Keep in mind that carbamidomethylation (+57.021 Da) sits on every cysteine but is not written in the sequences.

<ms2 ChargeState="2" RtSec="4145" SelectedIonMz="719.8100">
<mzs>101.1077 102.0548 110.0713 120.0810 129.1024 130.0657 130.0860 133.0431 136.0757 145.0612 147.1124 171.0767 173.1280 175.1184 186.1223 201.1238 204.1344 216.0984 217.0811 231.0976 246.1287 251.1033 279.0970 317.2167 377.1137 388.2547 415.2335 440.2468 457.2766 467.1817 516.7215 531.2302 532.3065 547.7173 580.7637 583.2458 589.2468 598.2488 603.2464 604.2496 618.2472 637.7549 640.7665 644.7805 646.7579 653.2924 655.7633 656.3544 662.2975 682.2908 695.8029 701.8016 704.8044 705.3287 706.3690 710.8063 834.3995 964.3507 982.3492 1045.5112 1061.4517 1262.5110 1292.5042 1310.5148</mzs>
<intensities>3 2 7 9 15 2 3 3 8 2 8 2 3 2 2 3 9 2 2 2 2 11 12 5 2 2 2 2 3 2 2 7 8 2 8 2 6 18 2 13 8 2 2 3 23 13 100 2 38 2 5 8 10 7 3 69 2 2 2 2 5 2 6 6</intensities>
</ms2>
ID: DYVSQFEGSALGK plus a calcium ion in place of two protons (+37.947 Da), site not determined (strong, 90%)
Organism: Homo sapiens
What each peak is: 101.1077 is imm(K); 120.0810 is imm(F); 129.1024 is y1-H2O; 130.0860 is y1-NH3; 136.0757 is imm(Y); 145.0612 is internal GS; 147.1124 is y1; 186.1223 is y2-H2O; 204.1344 is y2; 216.0984 is internal SQ; 251.1033 is a2; 279.0970 is b2; 317.2167 is y3; 388.2547 is y4; 457.2766 is y5-H2O; 531.2302 is y10 2+; 532.3065 is y6; 580.7637 is y11 2+; 653.2924 is y12-H2O 2+; 662.2975 is y12 2+; 710.8063 is parent-H2O 2+; 1061.4517 is y10; 1292.5042 is b12

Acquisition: Sampled organism(s): Homo sapiens. Experimental condition: material: depleted plasma; treatment: adalimumab; clinical group: axial spondyloarthritis, non-responder. The digesting enzyme was trypsin. MS used: Q Exactive HF.